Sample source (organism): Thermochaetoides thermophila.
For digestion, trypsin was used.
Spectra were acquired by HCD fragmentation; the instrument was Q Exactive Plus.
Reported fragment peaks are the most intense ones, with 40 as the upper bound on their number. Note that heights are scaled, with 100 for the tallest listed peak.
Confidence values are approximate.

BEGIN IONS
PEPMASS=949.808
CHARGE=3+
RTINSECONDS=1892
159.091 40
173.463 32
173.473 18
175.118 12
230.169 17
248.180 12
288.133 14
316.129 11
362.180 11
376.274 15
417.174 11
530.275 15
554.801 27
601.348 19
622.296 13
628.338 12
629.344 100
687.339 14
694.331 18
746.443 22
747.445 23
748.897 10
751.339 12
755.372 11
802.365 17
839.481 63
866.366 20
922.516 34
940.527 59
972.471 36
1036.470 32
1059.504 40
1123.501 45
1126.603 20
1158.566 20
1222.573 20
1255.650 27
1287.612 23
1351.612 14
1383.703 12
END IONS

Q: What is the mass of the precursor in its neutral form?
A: Evaluating 3 × (m/z − 1.00728) gives 2846.402 Da.

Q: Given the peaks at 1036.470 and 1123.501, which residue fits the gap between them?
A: gap=87.031; residue=serine (S); residue mass=87.032

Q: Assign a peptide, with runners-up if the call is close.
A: [TMT6plex]-ADNVPITWEQIEVSGLDEGM[Oxidation]TAAR (firm)

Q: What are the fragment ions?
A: 159.091 is immonium W, 175.118 is y1, 230.169 is whole tag, 288.133 is TW internal, 316.129 is WE internal, 417.174 is TWE internal, 530.275 is b3, 601.348 is a4, 622.296 is y6, 629.344 is b4, 687.339 is y7-64, 751.339 is y7, 755.372 is PITWEQ internal, 802.365 is y8-64, 839.481 is b6, 866.366 is y8, 922.516 is b7-18, 940.527 is b7, 972.471 is y10-64, 1036.470 is y10, 1059.504 is y11-64, 1123.501 is y11, 1126.603 is b8, 1158.566 is y12-64, 1222.573 is y12, 1255.650 is b9, 1287.612 is y13-64, 1351.612 is y13, 1383.703 is b10